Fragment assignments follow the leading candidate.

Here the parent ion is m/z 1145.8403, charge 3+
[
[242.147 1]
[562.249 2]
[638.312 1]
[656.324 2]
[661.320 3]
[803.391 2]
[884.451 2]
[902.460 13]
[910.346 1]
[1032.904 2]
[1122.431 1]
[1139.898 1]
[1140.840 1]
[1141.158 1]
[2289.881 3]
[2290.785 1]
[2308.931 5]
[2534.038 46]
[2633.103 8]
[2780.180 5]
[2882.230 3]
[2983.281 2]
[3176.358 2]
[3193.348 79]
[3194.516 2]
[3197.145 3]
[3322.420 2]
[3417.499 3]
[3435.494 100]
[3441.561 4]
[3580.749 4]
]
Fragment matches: y7 (910.346), y9 +PD (1122.431), y17++ (1032.904), y19 +PF (2308.931), y21 +PQ (2534.038), y22 +V (2633.103), y23 +F (2780.180), y28 (3322.420), b2 +IQ (242.147), b6 (656.324), b7 +F (803.391), b8 +V (902.460), y27-H2O (3176.358), b6-H2O (638.312), b8-H2O (884.451), p (3435.494), int PDTTF (562.249), int PDTTFV (661.320)
Likeliest peptide: IQPDTTFVPQPFSPDMFHLDPDMC(cam)DMEPK
Match probability: 90%
Elemental formula: C152H223N35O48S4
Monoisotopic mass: 3434.4968 Da
Matched intensity: 65%
Cleavages seen: 9 of 28
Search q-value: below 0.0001
From protein: Serum albumin 2 (EOD39_11471, A0A662YVA5)
Protein positions: 555-583
Observed mass: 3434.499 Da

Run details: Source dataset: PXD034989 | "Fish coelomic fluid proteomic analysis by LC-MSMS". Proteins were proteolysed with trypsin. Run on timsTOF Pro.